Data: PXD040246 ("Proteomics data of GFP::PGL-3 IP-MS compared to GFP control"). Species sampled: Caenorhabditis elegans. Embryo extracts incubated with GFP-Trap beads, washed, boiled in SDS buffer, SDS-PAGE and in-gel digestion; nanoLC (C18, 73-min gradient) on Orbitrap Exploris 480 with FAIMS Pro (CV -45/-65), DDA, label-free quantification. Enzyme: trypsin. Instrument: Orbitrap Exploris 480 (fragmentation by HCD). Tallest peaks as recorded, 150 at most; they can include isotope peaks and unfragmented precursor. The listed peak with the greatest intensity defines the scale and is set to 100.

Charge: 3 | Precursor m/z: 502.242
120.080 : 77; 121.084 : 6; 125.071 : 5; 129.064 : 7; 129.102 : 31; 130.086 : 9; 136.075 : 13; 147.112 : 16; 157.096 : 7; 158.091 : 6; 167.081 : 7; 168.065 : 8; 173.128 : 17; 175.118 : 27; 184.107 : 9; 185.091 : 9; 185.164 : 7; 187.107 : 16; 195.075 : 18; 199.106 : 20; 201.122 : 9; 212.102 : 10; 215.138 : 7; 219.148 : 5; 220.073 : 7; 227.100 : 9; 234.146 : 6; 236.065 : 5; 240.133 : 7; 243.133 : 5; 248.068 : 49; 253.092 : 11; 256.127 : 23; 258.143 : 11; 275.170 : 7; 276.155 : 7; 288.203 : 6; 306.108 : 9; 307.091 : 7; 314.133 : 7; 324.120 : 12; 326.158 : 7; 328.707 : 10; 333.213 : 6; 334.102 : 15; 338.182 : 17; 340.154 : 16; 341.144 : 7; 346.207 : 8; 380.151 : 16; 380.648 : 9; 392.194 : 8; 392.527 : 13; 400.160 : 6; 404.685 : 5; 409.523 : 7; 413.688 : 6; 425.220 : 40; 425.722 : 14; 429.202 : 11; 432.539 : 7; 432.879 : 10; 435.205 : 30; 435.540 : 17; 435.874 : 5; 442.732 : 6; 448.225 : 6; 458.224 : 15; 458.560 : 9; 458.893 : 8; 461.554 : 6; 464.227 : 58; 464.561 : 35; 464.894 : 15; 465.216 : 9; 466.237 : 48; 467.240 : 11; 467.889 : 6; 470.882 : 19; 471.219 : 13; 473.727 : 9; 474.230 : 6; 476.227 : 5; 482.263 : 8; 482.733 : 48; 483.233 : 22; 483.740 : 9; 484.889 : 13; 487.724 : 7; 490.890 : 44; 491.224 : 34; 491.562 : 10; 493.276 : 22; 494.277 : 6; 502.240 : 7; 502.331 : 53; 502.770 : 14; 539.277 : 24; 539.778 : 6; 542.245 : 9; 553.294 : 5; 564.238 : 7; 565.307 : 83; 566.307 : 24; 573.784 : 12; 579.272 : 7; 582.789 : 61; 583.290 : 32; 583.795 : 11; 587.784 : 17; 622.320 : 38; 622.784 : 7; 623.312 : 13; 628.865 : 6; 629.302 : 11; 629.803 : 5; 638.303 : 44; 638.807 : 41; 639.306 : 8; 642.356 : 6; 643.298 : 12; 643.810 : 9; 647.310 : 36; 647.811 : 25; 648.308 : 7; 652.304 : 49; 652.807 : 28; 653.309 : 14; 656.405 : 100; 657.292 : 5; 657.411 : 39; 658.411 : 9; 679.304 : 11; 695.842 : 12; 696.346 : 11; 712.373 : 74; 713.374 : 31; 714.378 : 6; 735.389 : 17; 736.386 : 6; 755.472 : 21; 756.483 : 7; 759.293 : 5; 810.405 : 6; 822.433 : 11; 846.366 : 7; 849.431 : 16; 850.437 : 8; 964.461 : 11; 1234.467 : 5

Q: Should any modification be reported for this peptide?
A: Negative.

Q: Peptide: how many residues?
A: Number of residues: 12.

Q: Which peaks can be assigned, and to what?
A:
m/z 175.12: y1+ +R
m/z 338.18: y2+ +Y
m/z 466.24: y3+ +Q
m/z 565.31: y4+ +V
m/z 712.37: y5+ +F
m/z 849.43: y6+ +H
m/z 425.22: y6++
m/z 964.46: y7+ +D
m/z 482.73: y7++
m/z 539.28: y8++ +L
m/z 582.79: y9++ +S
m/z 647.31: y10++ +E
m/z 695.84: y11++ +P
m/z 464.23: y11+++
m/z 212.10: b2+ +NP
m/z 341.14: b3+ +E
m/z 158.09: y1-NH3+
m/z 448.23: y3-H2O+
m/z 473.73: y7-H2O++
m/z 573.78: y9-H2O++
m/z 638.30: y10-H2O++
m/z 195.08: b2-NH3+
m/z 324.12: b3-NH3+
m/z 657.29: b11-NH3++
m/z 184.11: a2+
m/z 502.24: precursor+++
m/z 314.13: internal-PES
m/z 400.16: internal-DHF
m/z 542.25: internal-PESLD
m/z 679.30: internal-PESLDH
m/z 120.08: imm. F
m/z 136.08: imm. Y
m/z 121.08: imm. F 13C
m/z 425.72: y6++ 13C
m/z 464.56: y11+++ 13C
m/z 464.89: y11+++ 13C2
m/z 467.24: y3+ 13C
m/z 474.23: y7-H2O++ 13C
m/z 483.23: y7++ 13C
m/z 539.78: y8++ 13C
m/z 566.31: y4+ 13C
m/z 583.29: y9++ 13C
m/z 583.80: y9++ 13C2
m/z 638.81: y10-H2O++ 13C
m/z 639.31: y10-H2O++ 13C2
m/z 647.81: y10++ 13C
m/z 648.31: y10++ 13C2
m/z 696.35: y11++ 13C
m/z 713.37: y5+ 13C
m/z 714.38: y5+ 13C2
m/z 850.44: y6+ 13C

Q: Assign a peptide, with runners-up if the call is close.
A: NPESLDHFVQYR (confident)